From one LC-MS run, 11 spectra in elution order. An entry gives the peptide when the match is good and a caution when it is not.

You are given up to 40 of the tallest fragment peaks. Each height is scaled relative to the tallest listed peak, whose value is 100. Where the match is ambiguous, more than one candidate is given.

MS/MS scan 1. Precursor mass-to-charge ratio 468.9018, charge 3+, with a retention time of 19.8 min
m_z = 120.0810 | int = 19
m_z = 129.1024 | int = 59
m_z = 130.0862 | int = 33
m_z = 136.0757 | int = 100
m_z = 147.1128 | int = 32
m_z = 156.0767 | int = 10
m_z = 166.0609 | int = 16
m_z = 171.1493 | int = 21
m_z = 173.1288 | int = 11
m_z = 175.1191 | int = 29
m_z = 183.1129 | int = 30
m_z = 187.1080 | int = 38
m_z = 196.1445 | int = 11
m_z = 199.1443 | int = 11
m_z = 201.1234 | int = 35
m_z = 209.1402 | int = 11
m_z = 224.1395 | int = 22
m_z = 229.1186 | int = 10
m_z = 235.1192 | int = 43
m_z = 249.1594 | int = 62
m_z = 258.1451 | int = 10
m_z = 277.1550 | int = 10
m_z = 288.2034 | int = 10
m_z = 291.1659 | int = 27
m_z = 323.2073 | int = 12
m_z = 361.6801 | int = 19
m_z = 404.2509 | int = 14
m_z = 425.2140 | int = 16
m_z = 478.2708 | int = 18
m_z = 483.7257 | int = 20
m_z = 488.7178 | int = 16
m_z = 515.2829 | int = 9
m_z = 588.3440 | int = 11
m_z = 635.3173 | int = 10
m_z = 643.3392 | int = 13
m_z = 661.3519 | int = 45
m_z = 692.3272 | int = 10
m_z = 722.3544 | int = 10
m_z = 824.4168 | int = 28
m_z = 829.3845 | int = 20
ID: EVIPHHTEWEK (confidence 99%)
Peaks accounted for: 129.1024 = y1-H2O | 201.1234 = a2 | 130.0862 = y1-NH3 | 147.1128 = y1 | 483.7257 = y7^2 | 829.3845 = y6 | 692.3272 = y5 | 229.1186 = b2 | 258.1451 = y2-H2O

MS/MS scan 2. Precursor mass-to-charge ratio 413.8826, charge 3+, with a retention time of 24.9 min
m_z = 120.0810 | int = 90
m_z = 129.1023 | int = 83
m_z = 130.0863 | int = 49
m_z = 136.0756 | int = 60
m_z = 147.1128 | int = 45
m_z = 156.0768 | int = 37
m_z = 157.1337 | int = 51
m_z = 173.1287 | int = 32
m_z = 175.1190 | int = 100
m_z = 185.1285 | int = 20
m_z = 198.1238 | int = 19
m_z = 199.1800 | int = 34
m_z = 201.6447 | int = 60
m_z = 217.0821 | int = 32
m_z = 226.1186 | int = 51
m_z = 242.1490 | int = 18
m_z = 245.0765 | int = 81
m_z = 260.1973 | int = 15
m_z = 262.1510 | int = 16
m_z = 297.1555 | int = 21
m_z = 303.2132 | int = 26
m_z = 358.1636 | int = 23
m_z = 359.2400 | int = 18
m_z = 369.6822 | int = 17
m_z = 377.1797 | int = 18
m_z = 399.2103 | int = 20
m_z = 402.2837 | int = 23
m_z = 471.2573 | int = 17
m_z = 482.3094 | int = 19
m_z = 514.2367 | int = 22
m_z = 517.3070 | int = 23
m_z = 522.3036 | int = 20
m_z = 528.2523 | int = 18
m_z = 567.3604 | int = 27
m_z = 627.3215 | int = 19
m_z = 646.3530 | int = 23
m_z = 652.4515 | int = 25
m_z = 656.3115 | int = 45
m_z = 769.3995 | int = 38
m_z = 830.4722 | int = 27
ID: EEILQLHSDR (confidence 70%)
Peaks accounted for: 175.1190 = y1 | 514.2367 = y4 | 627.3215 = y5 | 377.1797 = y3 | 369.6822 = y6-NH3^2

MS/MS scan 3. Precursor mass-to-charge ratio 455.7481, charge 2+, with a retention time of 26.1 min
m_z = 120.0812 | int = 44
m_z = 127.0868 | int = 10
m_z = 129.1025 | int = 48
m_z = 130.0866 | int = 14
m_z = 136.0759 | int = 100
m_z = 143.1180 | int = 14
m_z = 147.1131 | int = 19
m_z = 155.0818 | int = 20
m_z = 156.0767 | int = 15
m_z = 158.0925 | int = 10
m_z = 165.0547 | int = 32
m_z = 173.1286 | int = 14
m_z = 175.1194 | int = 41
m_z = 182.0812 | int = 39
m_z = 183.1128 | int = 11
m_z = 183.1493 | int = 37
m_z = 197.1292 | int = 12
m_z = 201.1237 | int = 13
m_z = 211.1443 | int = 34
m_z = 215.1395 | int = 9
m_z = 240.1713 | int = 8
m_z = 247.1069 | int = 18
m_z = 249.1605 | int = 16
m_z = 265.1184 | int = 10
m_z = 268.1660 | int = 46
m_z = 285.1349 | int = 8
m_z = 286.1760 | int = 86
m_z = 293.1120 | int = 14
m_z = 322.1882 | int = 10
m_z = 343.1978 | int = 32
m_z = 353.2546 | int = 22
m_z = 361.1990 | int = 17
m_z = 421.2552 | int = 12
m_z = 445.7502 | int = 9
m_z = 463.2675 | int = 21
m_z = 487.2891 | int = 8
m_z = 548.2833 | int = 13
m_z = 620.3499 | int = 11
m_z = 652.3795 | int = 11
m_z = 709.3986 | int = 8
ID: TGKVTLEY (confidence 60%)
Peaks accounted for: 136.0759 = Imm-Y | 182.0812 = y1 | 293.1120 = y2-H2O | 487.2891 = b5

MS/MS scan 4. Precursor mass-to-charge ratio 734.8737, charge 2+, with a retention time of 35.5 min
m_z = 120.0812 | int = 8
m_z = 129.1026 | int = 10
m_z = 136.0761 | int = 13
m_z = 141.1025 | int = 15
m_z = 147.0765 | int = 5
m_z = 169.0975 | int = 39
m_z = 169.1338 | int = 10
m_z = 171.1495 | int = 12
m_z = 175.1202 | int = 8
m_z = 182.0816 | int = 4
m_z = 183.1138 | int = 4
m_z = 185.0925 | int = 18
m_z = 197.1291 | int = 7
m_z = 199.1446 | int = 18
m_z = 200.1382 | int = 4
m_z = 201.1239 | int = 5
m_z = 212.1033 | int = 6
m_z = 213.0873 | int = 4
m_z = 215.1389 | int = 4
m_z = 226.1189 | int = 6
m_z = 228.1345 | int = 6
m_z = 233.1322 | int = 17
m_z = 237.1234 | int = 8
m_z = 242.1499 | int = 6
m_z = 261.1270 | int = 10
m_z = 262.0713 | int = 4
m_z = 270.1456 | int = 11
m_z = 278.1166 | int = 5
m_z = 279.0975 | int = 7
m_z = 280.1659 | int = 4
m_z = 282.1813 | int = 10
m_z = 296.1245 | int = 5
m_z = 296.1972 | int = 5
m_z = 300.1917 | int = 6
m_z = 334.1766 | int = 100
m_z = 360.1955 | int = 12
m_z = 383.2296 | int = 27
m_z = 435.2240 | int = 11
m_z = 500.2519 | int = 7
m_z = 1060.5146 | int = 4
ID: M[Oxidation]LVQDKTEVLNY (confidence 55%)
Peaks accounted for: 233.1322 = a2 | 136.0761 = Imm-Y | 360.1955 = b3 | 261.1270 = b2 | 197.1291 = b2-CH4SO | 279.0975 = y2-NH3 | 296.1245 = y2 | 296.1972 = b3-CH4SO | 182.0816 = y1

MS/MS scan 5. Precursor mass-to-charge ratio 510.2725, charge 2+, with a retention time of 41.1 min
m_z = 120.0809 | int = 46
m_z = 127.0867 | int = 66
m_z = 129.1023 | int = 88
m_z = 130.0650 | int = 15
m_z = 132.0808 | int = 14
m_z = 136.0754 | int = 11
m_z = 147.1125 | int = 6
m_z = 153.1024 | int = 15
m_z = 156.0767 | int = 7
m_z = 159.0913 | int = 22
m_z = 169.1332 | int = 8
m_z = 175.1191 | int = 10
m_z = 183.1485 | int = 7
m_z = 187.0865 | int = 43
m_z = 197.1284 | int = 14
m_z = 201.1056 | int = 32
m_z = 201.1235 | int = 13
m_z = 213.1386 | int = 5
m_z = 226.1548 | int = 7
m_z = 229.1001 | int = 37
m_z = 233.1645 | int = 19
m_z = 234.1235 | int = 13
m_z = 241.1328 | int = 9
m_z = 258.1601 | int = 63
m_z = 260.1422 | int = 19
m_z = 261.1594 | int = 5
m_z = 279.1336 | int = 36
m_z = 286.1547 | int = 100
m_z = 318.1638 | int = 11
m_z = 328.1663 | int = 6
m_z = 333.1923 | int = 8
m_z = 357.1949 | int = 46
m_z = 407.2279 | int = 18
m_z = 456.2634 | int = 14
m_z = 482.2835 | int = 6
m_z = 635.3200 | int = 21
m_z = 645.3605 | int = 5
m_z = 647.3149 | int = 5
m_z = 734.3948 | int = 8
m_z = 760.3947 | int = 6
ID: VWVPMKPY (confidence 98%)
Peaks accounted for: 286.1547 = b2 | 258.1601 = a2 | 357.1949 = int(PMK) | 279.1336 = y2 | 159.0913 = Imm-W | 635.3200 = y5 | 407.2279 = y3 | 456.2634 = int(VPMK) | 136.0754 = Imm-Y | 318.1638 = y5^2 | 734.3948 = y6 | 328.1663 = int(VPM)

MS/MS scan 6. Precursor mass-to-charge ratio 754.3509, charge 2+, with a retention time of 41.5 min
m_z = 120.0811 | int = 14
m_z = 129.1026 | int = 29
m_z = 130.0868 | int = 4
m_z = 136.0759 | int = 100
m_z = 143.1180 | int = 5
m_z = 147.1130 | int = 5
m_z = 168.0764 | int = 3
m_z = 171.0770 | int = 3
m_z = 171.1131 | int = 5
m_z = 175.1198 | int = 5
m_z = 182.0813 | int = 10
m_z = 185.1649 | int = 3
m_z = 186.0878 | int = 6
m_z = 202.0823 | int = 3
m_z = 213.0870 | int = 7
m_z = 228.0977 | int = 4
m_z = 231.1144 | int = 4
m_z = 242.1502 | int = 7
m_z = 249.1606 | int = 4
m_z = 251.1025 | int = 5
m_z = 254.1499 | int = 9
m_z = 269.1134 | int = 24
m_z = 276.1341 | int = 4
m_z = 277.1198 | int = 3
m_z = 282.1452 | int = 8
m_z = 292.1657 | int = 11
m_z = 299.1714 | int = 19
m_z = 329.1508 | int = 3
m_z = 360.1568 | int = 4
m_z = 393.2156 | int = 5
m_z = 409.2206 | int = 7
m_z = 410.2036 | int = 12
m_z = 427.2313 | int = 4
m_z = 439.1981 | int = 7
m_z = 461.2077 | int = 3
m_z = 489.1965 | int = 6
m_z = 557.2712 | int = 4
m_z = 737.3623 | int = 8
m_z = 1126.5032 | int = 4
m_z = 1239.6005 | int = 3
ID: YKTPDFESTGLYS (confidence 65%)
Peaks accounted for: 136.0759 = Imm-Y | 269.1134 = y2 | 120.0811 = Imm-F | 292.1657 = b2 | 213.0870 = int(PD) | 489.1965 = int(PDFE) | 251.1025 = y2-H2O | 393.2156 = b3 | 171.1131 = int(GL) | 143.1180 = int(GL-CO) | 1126.5032 = b10 | 360.1568 = int(PDF) | 1239.6005 = b11 | 277.1198 = int(FE)

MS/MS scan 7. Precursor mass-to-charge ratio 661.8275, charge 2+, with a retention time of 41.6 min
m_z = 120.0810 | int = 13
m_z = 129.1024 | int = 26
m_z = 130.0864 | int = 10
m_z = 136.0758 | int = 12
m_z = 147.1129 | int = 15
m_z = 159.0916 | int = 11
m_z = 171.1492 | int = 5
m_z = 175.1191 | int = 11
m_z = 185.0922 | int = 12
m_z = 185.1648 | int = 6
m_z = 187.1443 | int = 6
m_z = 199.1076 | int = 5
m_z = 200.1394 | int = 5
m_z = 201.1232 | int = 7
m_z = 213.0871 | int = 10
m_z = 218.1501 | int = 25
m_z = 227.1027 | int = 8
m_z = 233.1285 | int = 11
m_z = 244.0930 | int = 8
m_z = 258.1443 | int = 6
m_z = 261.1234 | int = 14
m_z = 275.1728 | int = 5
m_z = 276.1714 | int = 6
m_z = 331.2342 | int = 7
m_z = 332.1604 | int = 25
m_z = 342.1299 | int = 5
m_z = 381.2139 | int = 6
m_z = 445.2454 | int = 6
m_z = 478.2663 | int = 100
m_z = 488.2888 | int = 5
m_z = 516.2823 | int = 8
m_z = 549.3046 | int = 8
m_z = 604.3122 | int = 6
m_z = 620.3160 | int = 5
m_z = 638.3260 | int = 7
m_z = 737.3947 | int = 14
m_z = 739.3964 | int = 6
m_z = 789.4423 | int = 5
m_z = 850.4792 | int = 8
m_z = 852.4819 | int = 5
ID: DPEEIMWFKK (confidence 99%)
Peaks accounted for: 129.1024 = y1-H2O | 147.1129 = y1 | 120.0810 = Imm-F | 185.0922 = a2 | 159.0916 = Imm-W | 130.0864 = y1-NH3 | 213.0871 = b2 | 604.3122 = y9^2 | 739.3964 = y5 | 342.1299 = b3 | 852.4819 = y6

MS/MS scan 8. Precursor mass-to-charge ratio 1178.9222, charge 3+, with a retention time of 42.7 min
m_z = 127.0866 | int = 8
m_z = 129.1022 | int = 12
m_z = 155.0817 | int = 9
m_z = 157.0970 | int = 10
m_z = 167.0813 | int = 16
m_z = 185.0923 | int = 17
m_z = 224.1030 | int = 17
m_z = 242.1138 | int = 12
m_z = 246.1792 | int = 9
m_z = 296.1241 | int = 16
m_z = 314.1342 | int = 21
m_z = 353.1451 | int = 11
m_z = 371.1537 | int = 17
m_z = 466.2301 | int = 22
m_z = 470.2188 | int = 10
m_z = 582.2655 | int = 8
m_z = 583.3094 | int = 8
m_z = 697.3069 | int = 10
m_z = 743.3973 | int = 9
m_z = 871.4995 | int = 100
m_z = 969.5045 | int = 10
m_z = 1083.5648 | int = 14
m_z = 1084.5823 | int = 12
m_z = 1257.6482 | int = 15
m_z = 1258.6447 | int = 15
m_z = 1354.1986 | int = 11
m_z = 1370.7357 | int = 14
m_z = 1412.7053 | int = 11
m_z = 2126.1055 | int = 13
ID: IGPSEVEN[Deamidated]ALMEHPAVSETAVISSPDPSRGEVVK as its M+2 isotope (confidence 55%)
Peaks accounted for: 871.4995 = y8 | 466.2301 = b5-H2O | 314.1342 = int(PSE) | 185.0923 = int(PS) | 224.1030 = int(GPS-H2O) | 371.1537 = int(GPSE) | 296.1241 = int(PSE-H2O) | 167.0813 = int(PS-H2O) | 1258.6447 = y12+i | 1257.6482 = y12 | 1083.5648 = y10 | 1370.7357 = y13 | 242.1138 = int(GPS) | 129.1022 = y1-H2O | 157.0970 = int(PS-CO) | 969.5045 = y9-NH3 | 155.0817 = int(GP) | 246.1792 = y2 | 583.3094 = b6 | 127.0866 = int(GP-CO)

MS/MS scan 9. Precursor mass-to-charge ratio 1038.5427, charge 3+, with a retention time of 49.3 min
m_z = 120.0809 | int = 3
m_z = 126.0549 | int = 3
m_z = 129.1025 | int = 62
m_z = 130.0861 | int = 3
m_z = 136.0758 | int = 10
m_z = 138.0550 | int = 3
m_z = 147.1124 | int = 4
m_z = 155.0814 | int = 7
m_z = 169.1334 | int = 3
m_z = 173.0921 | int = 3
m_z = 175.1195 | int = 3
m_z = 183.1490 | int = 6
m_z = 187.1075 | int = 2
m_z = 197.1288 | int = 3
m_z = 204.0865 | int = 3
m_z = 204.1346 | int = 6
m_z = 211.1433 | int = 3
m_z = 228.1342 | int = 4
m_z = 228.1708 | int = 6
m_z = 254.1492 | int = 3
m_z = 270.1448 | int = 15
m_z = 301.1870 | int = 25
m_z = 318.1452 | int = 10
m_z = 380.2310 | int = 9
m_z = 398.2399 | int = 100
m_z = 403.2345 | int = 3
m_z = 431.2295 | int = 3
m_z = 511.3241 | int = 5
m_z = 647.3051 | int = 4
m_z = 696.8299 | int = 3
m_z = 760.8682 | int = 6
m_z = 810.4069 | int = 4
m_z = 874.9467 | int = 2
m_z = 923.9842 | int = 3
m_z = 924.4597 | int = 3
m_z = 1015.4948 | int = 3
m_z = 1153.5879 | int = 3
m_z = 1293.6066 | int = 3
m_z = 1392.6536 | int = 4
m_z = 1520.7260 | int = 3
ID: VKPGYLGTAFAHYDVQVIDEQGNVLPPGK as its M+1 isotope (confidence 90%)
Peaks accounted for: 398.2399 = y4 | 129.1025 = y1-H2O | 301.1870 = y3 | 318.1452 = int(PGY) | 136.0758 = Imm-Y | 380.2310 = y4-H2O | 155.0814 = int(PG) | 760.8682 = b14^2 | 204.1346 = y2 | 228.1708 = b2 | 511.3241 = y5 | 147.1124 = y1 | 810.4069 = b15^2 | 228.1342 = int(VQ) | 120.0809 = Imm-F | 1153.5879 = y11 | 431.2295 = int(PGYL) | 173.0921 = int(TA) | 130.0861 = y1-NH3 | 211.1433 = b2-NH3 | 923.9842 = b17^2 | 187.1075 = y2-NH3

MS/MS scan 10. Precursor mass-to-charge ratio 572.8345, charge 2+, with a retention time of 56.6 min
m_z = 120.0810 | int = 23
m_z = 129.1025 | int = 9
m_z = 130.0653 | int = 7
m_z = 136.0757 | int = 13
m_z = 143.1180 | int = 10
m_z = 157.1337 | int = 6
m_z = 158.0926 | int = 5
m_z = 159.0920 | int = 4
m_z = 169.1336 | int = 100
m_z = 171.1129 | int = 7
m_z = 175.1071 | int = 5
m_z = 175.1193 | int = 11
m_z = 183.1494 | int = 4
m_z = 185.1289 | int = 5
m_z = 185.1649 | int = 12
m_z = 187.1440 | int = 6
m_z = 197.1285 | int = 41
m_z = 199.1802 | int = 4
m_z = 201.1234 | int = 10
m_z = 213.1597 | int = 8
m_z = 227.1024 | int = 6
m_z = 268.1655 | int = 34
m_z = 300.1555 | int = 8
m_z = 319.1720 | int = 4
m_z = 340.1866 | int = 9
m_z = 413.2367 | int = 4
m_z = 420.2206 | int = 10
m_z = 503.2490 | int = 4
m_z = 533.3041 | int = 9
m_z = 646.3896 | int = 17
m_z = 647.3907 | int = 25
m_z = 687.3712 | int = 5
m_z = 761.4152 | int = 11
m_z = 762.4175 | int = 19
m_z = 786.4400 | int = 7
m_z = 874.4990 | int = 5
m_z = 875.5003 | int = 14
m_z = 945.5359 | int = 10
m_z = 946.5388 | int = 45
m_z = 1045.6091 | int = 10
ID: IVAPELYIAVG (confidence 65%)
Peaks accounted for: 136.0757 = Imm-Y | 185.1649 = a2 | 213.1597 = b2 | 786.4400 = b7 | 175.1071 = y2

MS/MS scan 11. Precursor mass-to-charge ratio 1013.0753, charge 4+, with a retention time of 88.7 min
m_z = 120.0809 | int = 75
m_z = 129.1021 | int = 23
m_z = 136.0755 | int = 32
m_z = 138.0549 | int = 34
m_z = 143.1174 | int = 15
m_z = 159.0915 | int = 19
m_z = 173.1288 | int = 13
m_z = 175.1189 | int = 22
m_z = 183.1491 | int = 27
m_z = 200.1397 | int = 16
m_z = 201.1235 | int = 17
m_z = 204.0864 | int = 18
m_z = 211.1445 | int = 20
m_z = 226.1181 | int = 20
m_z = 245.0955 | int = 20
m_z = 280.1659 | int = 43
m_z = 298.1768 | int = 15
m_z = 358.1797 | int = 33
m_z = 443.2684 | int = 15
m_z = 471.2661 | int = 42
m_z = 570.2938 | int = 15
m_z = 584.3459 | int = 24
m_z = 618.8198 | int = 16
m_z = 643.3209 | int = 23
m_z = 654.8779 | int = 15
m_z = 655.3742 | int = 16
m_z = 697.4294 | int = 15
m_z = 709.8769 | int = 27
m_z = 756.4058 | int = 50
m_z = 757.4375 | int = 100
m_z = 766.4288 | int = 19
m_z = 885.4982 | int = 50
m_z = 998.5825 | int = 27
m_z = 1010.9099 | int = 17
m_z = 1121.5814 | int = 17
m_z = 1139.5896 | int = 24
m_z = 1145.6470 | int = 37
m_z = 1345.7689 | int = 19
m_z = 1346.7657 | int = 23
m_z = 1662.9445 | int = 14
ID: SSLAHFLPQGTPISLIPM[Oxidation]LIIIETISLFIQPMALAVR as its M+2 isotope (confidence 90%)
Peaks accounted for: 757.4375 = y7 | 120.0809 = Imm-F | 885.4982 = y8 | 756.4058 = b7 | 280.1659 = int(PIS-H2O) | 471.2661 = int(LIPM[Oxidation]) | 1145.6470 = y10 | 358.1797 = int(IPM[Oxidation]) | 183.1491 = int(LP-CO) | 709.8769 = b14-H2O^2 | 998.5825 = y9 | 584.3459 = int(PM[Oxidation]LII) | 1139.5896 = b11 | 643.3209 = b6 | 1346.7657 = y12+i | 175.1189 = y1 | 226.1181 = int(PQ) | 245.0955 = int(PM[Oxidation]) | 211.1445 = int(LP) | 766.4288 = b15-H2O^2 | 1345.7689 = y12 | 1121.5814 = b11-H2O | 201.1235 = int(SL) | 618.8198 = b12^2 | 570.2938 = b11^2 | 298.1768 = int(PIS) | 697.4294 = int(PM[Oxidation]LIII) | 1662.9445 = b16 | 173.1288 = int(SL-CO)

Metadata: The sample was obtained from Mus musculus. Conditions of this sample: material: kidney mitochondrial membranes; genotype: wild type; health: healthy; time: age 4-5 weeks. Proteins were digested with trypsin. Instrument: Q Exactive HF, HCD.